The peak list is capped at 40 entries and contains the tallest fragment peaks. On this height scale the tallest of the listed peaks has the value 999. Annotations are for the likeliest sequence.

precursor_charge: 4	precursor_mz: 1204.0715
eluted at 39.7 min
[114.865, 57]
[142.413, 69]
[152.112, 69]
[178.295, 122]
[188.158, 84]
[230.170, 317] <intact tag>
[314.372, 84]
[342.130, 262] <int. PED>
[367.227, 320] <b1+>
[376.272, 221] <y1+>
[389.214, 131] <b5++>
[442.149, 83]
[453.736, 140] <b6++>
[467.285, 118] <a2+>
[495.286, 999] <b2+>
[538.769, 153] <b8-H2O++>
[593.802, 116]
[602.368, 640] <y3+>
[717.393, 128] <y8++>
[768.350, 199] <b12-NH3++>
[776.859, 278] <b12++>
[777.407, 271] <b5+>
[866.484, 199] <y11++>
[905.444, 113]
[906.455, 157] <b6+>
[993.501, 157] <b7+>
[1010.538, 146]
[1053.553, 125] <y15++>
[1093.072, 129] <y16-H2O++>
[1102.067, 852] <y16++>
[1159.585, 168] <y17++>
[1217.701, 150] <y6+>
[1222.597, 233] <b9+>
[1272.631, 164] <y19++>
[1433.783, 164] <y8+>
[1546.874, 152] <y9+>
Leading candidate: [TMT6plex]-HQPGQESTQQSDVTEDGESPEDPSGTEGQLSEEEK[TMT6plex]PEK[TMT6plex] (prob. 90%)
Formula: C190[13C]12H317N50[15N]3O82
Calculated mass: 4812.2578 Da
Precursor error: -0.2 ppm
Protein's organism: Mus musculus
Observed mass: 4812.257 Da
Residues whose order the peaks leave open: P3-Q5, T8-Q9, Q10-D12, V13-S19, P20-E21, S24-E27, G28-Q29, S31-E32, E33-K35, P36-E37

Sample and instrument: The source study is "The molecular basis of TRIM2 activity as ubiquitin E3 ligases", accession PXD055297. The study covers Homo sapiens and Mus musculus. Recorded for this sample: method: TMT isobaric labelling, high pH reversed-phase fractionation, nanoLC-MS/MS DDA; fraction: fraction 3. Proteins were subjected to digestion with trypsin. Acquired with HCD fragmentation.